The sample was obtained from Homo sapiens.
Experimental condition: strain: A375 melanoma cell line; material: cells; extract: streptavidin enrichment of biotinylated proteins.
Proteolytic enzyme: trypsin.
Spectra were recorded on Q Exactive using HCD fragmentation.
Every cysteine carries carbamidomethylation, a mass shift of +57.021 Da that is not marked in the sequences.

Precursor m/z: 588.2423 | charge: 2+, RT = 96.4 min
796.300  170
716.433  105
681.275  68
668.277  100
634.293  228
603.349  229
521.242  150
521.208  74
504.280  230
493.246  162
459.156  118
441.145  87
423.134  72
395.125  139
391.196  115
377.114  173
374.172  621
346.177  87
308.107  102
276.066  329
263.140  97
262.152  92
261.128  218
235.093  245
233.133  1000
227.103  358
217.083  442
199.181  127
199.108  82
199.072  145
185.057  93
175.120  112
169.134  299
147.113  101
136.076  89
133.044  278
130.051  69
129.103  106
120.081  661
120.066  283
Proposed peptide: M(ox)IPEFFCDT - 0.99
PTMs: oxidation on M1
Chemical formula: C52H74N10O17S2
Monoisotopic mass: 1174.4675 Da
Mass error: +2.2 ppm
Matched intensity: 68%
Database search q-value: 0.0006
Species: Homo sapiens
Observed mass: 1174.470 Da
Peaks accounted for: [(120.066, "y1"), (120.081, "immonium F"), (133.044, "immonium C(cam)"), (199.108, "int PE-28"), (217.083, "y2-18"), (227.103, "int PE"), (233.133, "a2"), (235.093, "y2"), (261.128, "b2"), (276.066, "int CD"), (308.107, "int FC"), (374.172, "int PEF"), (377.114, "y3-18"), (395.125, "y3"), (423.134, "int FCD"), (521.242, "int PEFF"), (634.293, "b5"), (681.275, "int PEFFC"), (796.300, "int PEFFCD")]